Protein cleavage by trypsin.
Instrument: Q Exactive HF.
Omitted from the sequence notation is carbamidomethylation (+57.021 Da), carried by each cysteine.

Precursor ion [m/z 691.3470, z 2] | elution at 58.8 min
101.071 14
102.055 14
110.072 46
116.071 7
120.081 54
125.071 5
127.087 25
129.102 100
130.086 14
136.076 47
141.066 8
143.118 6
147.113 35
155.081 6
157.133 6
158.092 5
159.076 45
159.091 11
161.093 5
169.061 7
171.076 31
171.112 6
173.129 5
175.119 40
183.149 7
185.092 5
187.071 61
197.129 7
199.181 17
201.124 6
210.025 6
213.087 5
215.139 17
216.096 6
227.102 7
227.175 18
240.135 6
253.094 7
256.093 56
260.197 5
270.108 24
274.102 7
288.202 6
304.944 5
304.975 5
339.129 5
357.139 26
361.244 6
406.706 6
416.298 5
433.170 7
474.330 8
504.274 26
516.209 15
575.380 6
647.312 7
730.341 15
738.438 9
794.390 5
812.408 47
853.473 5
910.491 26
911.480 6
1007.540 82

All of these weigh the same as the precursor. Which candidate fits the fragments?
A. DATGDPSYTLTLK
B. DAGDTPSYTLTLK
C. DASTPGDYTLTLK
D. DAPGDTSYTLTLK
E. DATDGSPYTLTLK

DASTPGDYTLTLK, labeled C. Matched b and y ions by option: 7 for A, 7 for B, 12 for C, 7 for D and 7 for E.

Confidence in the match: 0.99
Assigned peaks:
127.087 → internal-PG-CO
129.102 → y1-H2O
130.086 → y1-NH3
136.076 → imm Y
147.113 → y1
155.081 → internal-PG
159.076 → a2
169.061 → b2-H2O
187.071 → b2
197.129 → internal-TL-H2O
215.139 → internal-TL
256.093 → b3-H2O
260.197 → y2
270.108 → internal-PGD
274.102 → b3
357.139 → b4-H2O
361.244 → y3
433.170 → internal-PGDY
474.330 → y4
504.274 → y9++
575.380 → y5
738.438 → y6
853.473 → y7
910.491 → y8
1007.540 → y9